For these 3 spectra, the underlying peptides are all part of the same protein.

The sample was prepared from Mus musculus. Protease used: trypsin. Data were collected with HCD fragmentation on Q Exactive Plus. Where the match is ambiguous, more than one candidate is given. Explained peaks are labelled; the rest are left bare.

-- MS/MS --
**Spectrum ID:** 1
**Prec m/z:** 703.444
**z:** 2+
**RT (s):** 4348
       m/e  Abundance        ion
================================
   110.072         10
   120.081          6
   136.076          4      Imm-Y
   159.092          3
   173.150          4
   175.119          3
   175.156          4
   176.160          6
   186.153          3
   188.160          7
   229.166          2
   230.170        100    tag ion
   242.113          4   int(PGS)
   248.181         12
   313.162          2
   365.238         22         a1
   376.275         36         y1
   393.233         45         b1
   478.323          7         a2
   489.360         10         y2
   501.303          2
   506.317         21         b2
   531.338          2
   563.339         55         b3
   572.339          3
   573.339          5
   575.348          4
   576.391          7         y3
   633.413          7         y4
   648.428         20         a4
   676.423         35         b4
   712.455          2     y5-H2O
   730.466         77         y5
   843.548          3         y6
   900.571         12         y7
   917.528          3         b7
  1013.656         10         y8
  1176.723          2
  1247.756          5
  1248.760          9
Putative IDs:
1. (+229.16)-YLGLPGSLK(+229.16): 0.99

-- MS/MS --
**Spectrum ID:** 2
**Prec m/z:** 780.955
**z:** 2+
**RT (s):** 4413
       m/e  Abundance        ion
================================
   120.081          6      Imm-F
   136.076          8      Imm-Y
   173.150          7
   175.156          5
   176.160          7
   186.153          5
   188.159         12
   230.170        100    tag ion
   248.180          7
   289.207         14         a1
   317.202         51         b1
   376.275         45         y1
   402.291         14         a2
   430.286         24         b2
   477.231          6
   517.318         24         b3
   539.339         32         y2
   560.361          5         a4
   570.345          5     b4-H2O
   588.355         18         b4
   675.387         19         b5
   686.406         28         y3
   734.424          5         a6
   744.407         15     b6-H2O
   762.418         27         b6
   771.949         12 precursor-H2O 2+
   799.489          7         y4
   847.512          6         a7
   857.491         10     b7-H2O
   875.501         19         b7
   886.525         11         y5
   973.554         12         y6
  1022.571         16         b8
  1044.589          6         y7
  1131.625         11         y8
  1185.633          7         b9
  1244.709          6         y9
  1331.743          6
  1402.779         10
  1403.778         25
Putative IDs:
1. (+229.16)-SLSASSLFYK(+229.16): 0.99

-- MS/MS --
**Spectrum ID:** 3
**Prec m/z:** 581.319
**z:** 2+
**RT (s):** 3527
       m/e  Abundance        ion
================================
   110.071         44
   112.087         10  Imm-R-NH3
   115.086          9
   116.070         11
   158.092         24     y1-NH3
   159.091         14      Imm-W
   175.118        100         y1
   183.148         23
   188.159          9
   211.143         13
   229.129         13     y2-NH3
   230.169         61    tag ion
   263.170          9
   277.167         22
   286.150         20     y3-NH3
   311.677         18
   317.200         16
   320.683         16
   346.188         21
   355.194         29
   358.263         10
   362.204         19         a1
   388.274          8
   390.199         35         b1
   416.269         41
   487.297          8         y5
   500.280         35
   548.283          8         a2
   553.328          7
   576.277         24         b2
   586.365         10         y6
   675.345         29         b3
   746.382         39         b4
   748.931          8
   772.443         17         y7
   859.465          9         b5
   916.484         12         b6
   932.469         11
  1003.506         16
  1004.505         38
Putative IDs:
1. (+229.16)-C(+57.02)WVALGAR: 0.99

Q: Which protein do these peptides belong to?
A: Mannosyl-oligosaccharide glucosidase (Mogs, Q80UM7).

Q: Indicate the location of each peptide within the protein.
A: YLGLPGSLK (296-304), CWVALGAR (599-606), SLSASSLFYK (727-736).

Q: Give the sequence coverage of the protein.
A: Sequence coverage: 27/834 residues, 3%.